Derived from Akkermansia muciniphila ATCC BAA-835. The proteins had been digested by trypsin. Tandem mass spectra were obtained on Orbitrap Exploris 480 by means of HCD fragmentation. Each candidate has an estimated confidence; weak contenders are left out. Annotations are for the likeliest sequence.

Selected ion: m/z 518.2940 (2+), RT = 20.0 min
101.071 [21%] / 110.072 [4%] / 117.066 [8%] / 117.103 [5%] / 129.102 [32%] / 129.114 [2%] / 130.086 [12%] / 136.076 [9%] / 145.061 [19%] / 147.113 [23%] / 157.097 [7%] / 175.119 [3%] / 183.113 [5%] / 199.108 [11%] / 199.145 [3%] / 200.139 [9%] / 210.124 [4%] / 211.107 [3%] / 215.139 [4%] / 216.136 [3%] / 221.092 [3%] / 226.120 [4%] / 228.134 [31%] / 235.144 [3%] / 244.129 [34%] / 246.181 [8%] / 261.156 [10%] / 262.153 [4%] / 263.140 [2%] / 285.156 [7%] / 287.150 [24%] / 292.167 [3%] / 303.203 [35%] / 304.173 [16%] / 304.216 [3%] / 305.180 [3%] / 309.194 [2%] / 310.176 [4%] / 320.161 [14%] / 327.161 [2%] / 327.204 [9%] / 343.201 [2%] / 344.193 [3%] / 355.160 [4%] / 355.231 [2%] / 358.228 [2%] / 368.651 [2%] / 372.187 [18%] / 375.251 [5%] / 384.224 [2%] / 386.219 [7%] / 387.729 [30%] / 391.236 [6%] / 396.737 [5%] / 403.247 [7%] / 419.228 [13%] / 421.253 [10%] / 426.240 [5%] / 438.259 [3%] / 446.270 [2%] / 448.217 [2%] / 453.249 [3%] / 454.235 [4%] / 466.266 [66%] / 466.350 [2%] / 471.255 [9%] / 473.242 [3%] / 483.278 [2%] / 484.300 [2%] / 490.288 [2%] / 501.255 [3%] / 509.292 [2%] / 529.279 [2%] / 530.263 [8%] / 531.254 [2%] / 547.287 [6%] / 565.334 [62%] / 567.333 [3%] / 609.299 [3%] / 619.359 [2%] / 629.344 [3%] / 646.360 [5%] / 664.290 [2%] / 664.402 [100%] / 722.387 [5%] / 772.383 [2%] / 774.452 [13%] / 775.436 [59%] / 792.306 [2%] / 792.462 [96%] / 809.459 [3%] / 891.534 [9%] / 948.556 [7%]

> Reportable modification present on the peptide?
No, nothing to report.

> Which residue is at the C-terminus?
Residue: lysine (K).

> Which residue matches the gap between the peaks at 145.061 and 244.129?
The distance between the peaks is 99.068, which fits the residue mass of valine (V), 99.068.

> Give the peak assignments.
147.113: y1 +K; 246.181: y2 +V; 303.203: y3 +G; 466.266: y4 +Y; 565.334: y5 +V; 664.402: y6 +V; 792.462: y7 +Q; 396.737: y7^2; 891.534: y8 +V; 446.270: y8^2; 948.556: y9 +G; 145.061: b2 +SG; 244.129: b3 +V; 372.187: b4 +Q; 471.255: b5 +V; 129.102: y1-18; 130.086: y1-17; 775.436: y7-17; 226.120: b3-18; 355.160: b4-17; 453.249: b5-18; 117.066: a2; 216.136: a3; 344.193: a4; 509.292: precursor-18^2; 157.097: int GV; 199.145: int VV; 200.139: int VQ-28; 221.092: int YG; 228.134: int VQ; 235.144: int VY-28; 263.140: int VY; 285.156: int GVQ; 320.161: int VYG; 327.204: int VQV; 384.224: int GVQV; 419.228: int VVYG; 101.071: Imm-Q; 136.076: Imm-Y

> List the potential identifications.
1. SGVQVVYGVK: 99%

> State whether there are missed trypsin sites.
None were missed.